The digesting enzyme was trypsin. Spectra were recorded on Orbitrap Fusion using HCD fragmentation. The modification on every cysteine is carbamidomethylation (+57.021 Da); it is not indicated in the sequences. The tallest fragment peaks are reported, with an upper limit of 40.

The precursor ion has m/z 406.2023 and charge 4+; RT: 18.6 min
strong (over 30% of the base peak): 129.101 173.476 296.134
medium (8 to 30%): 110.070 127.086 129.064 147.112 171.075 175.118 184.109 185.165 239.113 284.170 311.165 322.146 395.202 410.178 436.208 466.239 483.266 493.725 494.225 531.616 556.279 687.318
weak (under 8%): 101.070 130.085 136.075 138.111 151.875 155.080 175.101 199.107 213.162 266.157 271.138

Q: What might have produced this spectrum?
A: THGVAQAGVNMGSQHK - very high

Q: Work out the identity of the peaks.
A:
ion	m/z
y1	147.112
y2	284.170
y5	556.279
y6	687.318
b2	239.113
b3	296.134
b4	395.202
b5	466.239
y1-H2O	129.101
y1-NH3	130.085
internal AQA	271.138
internal GSQH	410.178
immonium Q	101.070
immonium H	110.070

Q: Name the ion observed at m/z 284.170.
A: Ion: y2. m/z: 284.170. Corresponds to the last 2 residues (HK), charge 1+.

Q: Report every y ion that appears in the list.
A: y1, y2, y5 and y6.